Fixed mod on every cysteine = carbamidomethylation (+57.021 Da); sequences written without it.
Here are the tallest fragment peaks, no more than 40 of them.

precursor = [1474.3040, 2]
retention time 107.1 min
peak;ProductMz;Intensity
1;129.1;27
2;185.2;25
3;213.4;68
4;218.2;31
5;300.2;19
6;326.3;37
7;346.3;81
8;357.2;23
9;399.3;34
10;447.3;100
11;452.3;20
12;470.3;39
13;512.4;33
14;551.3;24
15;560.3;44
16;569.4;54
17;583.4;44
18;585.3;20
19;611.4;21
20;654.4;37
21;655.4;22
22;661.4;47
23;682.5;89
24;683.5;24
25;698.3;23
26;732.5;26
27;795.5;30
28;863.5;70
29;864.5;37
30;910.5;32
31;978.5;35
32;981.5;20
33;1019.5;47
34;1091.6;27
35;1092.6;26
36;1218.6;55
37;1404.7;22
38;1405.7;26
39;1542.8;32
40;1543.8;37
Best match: LVLADGLIDASAQHPELIIDMATLTGAAK, probability 75%; else LVLADGLIDASAQHPQLIIDMATLTGAAK as its M+1 isotope, probability 15%
Fragment annotation (top candidate): y5 447.3, b7 682.5, y4 346.3, y9 863.5, b2 213.4, y24++ 1218.6, b6 569.4, y20++ 1019.5, y7 661.4, y6 560.3, y15 1543.8, a7 654.4, y9 13C 864.5, b3 326.3, y10 978.5, b5 512.4, b9 910.5, y2 218.2, b8 795.5, y1-H2O 129.1, y11 1091.6, y8 732.5, a2 185.2, b6-H2O 551.3, b7 13C 683.5, b14 1404.7, b10 981.5

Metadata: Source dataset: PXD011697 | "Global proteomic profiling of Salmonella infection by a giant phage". The study asks whether mass spectrometry can characterise the proteome of the giant Salmonella phage SPN3US during liquid infection of Salmonella Typhimurium. Cultures were infected with phage or mock-infected with buffer and sampled at several time points after infection. Whole-cell proteins were separated by SDS-PAGE and each lane was cut into slices for LC-MS/MS. Conditions of this sample: organism: Salmonella enterica serovar Typhimurium; material: cells; medium: M9CA medium with glucose. The peptides result from digestion with trypsin. Data acquired on Orbitrap Fusion Lumos. Fragments were measured at unit resolution, so match them within 0.5 m/z.